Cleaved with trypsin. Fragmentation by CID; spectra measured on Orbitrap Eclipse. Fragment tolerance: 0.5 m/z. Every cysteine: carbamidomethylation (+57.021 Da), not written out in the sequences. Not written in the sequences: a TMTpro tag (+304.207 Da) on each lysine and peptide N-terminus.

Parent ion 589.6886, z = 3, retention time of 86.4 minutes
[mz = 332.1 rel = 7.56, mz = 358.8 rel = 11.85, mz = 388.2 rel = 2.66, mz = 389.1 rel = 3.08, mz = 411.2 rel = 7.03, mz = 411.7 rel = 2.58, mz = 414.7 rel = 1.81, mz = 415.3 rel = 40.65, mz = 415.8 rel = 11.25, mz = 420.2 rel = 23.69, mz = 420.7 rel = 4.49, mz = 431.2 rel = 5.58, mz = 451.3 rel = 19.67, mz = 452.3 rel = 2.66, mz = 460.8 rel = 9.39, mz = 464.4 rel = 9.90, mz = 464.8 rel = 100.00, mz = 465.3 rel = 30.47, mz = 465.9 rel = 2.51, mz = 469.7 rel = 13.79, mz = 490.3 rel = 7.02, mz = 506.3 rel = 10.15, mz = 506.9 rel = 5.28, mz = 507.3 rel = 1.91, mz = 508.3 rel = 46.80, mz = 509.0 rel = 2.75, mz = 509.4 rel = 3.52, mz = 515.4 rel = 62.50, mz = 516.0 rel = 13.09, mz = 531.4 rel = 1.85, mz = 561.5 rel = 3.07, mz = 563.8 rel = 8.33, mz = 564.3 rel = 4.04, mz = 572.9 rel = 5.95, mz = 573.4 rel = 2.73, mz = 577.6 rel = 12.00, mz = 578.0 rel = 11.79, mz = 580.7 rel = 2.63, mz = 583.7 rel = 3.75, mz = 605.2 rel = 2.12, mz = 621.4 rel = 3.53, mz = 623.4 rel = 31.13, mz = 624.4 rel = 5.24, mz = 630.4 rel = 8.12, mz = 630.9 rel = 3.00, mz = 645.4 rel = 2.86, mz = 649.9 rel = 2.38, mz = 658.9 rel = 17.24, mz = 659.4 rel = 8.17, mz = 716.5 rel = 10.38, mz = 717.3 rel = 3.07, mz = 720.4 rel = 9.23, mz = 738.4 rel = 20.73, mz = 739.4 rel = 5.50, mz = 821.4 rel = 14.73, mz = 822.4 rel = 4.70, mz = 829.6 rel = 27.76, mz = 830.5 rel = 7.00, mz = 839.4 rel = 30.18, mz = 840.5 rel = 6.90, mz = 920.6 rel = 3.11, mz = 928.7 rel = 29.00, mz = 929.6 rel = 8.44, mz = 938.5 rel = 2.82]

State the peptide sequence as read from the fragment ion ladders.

The precursor has m/z 589.6886 and charge 3+, which gives a neutral mass of 1766.044 Da.

y ions: C-terminus first, starting mass water plus a proton (19.018):
y1 451.3: +432.3 = K(+304.21)
y2 508.3: +57.0 = G
y3 623.4: +115.1 = D
y4 738.4: +115.0 = D
y5 839.4: +101.0 = T
y6 938.5: +99.1 = V
Last y -> MH+ (whole peptide): 828.6 = an unresolved gap

The b series is read from the N-terminus and starts from a proton (1.007):
b2 531.4: +530.4 = possibly E + P, or L/I + L/I, after taking off the terminal +304.21
b3 645.4: +114.0 = N
b4 716.5: +71.1 = A
b5 829.6: +113.1 = L/I
b6 928.7: +99.1 = V

These steps get as far as [530.4 Da]NALVTDDGK, leaving the gaps open. Read L as L or I.

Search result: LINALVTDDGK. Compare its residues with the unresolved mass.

[TMTpro]-LI weighs 530.375, for the gap of 530.4.
Its calculated mass is 1766.043 Da, and the precursor gives 1766.044.

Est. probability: 0.99
What each peak is: b5²⁺ = 415.3 | y5²⁺ = 420.2 | y1 = 451.3 | y1 iso1 = 452.3 | y6-H2O²⁺ = 460.8 | b6²⁺ = 464.8 | y6²⁺ = 469.7 | y2-H2O = 490.3 | b7-H2O²⁺ = 506.3 | y2 = 508.3 | b7²⁺ = 515.4 | b2 = 531.4 | b8-H2O²⁺ = 563.8 | b8²⁺ = 572.9 | y3 = 623.4 | y3 iso1 = 624.4 | b9²⁺ = 630.4 | b3 = 645.4 | b10²⁺ = 658.9 | b4 = 716.5 | b4 iso1 = 717.3 | y4-H2O = 720.4 | y4 = 738.4 | y4 iso1 = 739.4 | y5-H2O = 821.4 | b5 = 829.6 | b5 iso1 = 830.5 | y5 = 839.4 | y5 iso1 = 840.5 | b6 = 928.7 | b6 iso1 = 929.6 | y6 = 938.5